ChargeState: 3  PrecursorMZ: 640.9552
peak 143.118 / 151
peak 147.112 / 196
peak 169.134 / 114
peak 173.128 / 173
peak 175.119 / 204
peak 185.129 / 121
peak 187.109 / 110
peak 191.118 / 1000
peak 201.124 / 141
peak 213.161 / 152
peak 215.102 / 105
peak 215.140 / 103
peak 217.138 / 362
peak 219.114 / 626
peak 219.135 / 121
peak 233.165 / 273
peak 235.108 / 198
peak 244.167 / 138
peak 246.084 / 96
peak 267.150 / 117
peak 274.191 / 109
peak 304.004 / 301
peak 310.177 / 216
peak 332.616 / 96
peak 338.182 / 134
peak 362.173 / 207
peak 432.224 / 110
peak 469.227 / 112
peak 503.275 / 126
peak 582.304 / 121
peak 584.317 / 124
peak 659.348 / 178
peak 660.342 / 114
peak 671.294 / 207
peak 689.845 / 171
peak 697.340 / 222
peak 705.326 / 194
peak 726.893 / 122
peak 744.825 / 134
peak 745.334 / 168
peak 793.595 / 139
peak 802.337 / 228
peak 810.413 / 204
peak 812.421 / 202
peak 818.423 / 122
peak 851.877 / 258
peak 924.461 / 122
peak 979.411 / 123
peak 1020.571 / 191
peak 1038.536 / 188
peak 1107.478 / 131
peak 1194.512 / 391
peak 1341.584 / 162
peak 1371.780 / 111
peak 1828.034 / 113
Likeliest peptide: AFVDFFSQ[+0.9840]C[+57.0215]LHEEYK
How sure: high, 85%
Mods: deamidation on Q8 and carbamidomethylation on C9; Chemical formula: C89H121N19O27S; Calculated monoisotopic mass: 1919.8400 Da; Error: +2.0 ppm; Share of listed intensity explained: 38%; Cleavages seen: 9 of 14; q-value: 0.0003; From protein: Very-long-chain 3-oxoacyl-CoA reductase (HSD17B12, Q5E9H7); Location: 207-221; Protein's organism: Bos taurus; Stretches of unproven order: A1-F2, Q8-L10, H11-E13
Assignments: y1+ (147.112), a2+ (191.118), b2+ (219.114), y2+ (310.177), internal-FVD (362.173), y10++ (671.294), y5+ (705.326), y11++ (744.825), y12++ (802.337), y13++ (851.877), y8+ (1107.478), y9+ (1194.512), y10+ (1341.584)

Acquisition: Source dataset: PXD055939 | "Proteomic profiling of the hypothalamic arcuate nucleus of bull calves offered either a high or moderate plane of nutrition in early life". Taxonomy: Bos taurus. Proteins were proteolysed with trypsin. These are HCD spectra acquired on Q Exactive HF.